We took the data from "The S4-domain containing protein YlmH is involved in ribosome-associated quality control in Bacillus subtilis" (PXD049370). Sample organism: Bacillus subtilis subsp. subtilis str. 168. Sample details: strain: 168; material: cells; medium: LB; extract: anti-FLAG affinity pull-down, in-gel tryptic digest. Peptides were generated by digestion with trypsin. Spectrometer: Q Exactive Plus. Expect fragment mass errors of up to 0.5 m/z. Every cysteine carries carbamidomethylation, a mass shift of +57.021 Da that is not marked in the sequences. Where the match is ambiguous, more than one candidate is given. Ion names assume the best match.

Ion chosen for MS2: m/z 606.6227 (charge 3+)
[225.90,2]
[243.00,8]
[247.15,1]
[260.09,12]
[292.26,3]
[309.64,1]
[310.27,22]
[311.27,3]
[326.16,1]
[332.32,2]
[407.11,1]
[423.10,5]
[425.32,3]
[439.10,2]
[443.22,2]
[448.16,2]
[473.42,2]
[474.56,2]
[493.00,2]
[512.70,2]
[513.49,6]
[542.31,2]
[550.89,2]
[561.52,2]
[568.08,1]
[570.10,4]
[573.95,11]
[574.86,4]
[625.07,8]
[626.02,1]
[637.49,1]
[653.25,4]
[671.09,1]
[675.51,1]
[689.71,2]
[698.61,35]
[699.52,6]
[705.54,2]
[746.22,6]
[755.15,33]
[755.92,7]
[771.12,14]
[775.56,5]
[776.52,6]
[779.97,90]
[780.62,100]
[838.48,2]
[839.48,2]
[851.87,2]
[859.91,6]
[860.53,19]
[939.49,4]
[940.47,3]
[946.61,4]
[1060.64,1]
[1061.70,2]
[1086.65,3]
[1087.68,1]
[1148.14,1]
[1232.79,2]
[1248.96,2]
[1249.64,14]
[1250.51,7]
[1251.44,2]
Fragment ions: 310.27 y2 +YK, 425.32 y3 +D, 776.52 y6 +THI, 946.61 y8 +GI, 625.07 y11++ +TSN, 698.61 y12++ +F, 779.97 y13++ +Y, 859.91 y14++ +C, 573.95 y14+++, 260.09 b2 +VC, 423.10 b3 +Y, 570.10 b4 +F, 755.15 b13++, 292.26 y2-H2O, 771.12 y13-H2O++, 653.25 b5-H2O
Peptide call: VCYFTSNGITHIDYK
Conf.: firm
Other contenders: n/a
Modifications: only the fixed ones; Elemental formula: C82H120N20O25S; Calculated monoisotopic mass: 1816.8454 Da; Cleavages seen: 8 of 14; Protein match: Small ribosomal subunit protein bS18 (rpsR, P21475); Precursor neutral mass: 1816.846 Da